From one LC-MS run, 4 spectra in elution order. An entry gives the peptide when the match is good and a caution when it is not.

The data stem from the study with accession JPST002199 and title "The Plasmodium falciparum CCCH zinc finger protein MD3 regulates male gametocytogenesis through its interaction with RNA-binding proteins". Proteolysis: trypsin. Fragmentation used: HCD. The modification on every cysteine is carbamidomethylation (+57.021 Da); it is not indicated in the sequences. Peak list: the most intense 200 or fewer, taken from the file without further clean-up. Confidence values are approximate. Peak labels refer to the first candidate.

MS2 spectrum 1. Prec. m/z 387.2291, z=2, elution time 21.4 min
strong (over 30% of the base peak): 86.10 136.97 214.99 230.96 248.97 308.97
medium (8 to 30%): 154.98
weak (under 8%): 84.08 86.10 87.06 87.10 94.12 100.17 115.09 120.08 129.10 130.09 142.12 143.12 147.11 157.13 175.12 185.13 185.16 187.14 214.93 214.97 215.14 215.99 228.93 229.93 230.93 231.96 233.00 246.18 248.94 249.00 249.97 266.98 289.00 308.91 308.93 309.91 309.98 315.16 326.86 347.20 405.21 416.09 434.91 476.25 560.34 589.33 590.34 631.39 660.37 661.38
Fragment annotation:
y1+ +R 175.12
y3+ +AT 347.20
y4+ +E 476.25
y5+ +L 589.33
y6+ +A 660.37
b2+ +LA 185.13
a2+ 157.13
L/I immonium 86.10
L/I immonium M+1 87.10
Candidate peptides: {"LALEATR": "70%"}
Measured neutral mass: 772.444 Da

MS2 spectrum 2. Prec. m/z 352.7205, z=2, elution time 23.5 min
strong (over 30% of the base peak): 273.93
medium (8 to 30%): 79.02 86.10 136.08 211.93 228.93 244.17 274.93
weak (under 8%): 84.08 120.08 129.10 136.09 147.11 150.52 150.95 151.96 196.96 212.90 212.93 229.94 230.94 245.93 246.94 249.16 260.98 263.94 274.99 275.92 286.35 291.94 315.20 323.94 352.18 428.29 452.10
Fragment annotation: none
Candidate peptides: unassigned
Measured neutral mass: 703.426 Da

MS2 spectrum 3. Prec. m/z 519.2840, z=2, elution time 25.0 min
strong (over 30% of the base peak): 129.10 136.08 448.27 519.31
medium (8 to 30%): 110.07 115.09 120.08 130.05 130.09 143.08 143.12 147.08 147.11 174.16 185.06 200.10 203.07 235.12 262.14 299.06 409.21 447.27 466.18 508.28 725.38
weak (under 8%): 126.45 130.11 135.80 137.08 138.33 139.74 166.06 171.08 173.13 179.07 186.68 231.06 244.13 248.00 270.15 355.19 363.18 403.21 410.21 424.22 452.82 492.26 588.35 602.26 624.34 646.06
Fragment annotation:
y1+ +K 147.11
y3+ +NY 424.22
y5+ +SL 624.34
y6+ +T 725.38
b2+ +AA 143.08
b3+ +G 200.10
y1-H2O+ 129.10
y1-NH3+ 130.09
a2+ 115.09
Y immonium 136.08
y1-H2O+ M+1 130.11
Y immonium M+1 137.08
Candidate peptides: {"AAGITSLNYK": "90%"}
Backbone bonds with an ion: 6 of 9 | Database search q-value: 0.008 | Measured neutral mass: 1036.553 Da

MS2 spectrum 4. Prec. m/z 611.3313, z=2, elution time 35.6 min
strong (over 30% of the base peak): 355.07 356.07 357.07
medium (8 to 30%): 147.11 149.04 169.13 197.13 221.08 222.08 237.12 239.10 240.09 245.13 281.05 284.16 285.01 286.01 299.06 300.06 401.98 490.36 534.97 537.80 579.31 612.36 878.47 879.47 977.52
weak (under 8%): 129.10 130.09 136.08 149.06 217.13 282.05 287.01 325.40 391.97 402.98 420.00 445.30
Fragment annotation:
y1+ +K 147.11
y5+ 579.31
y8+ +EAV 878.47
y9+ +V 977.52
y10++ +P 537.80
b2+ +FP 245.13
y1-H2O+ 129.10
y1-NH3+ 130.09
a2+ 217.13
y8+ M+1 879.47
Candidate peptides: {"FPVEAVTIMSK": "90%"}
Backbone bonds with an ion: 5 of 10 | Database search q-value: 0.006 | Measured neutral mass: 1220.648 Da